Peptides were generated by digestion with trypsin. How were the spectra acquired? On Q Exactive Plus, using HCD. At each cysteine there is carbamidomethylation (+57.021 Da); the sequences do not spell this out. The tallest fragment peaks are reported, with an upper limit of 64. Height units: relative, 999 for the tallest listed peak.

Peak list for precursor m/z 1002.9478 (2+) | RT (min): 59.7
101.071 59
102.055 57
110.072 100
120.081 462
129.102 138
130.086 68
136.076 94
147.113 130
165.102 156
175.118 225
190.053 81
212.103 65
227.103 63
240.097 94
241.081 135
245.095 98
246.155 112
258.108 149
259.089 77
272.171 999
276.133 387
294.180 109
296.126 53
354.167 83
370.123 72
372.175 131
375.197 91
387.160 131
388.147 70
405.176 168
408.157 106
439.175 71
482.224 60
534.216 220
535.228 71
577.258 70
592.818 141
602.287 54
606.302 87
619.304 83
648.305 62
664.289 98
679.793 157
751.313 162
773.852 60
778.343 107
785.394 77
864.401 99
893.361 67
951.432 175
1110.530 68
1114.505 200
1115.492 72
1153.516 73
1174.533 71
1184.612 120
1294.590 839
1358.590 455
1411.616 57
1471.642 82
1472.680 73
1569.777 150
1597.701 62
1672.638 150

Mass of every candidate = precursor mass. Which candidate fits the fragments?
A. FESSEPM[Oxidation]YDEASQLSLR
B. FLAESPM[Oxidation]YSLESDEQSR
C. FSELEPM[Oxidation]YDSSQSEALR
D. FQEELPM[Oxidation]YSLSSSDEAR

Candidate D: FQEELPM[Oxidation]YSLSSSDEAR. Matches among the b and y ions: 1 for A, 2 for B, 1 for C and 14 for D.

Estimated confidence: 99%
Marked peaks:
ion	m/z
imm. Q	101.071
imm. E	102.055
imm. F	120.081
imm. Y	136.076
y1	175.118
y2	246.155
b2	276.133
EEL-H2O internal	354.167
EEL internal	372.175
y3	375.197
b3-H2O	387.160
b3-NH3	388.147
b3	405.176
PM[Oxidation]Y internal	408.157
b4	534.216
y5	577.258
y6	664.289
y12++	679.793
y7	751.313
y8	864.401
y9	951.432
y10	1114.505
y12-CH4SO	1294.590
y12	1358.590
b12-NH3	1411.616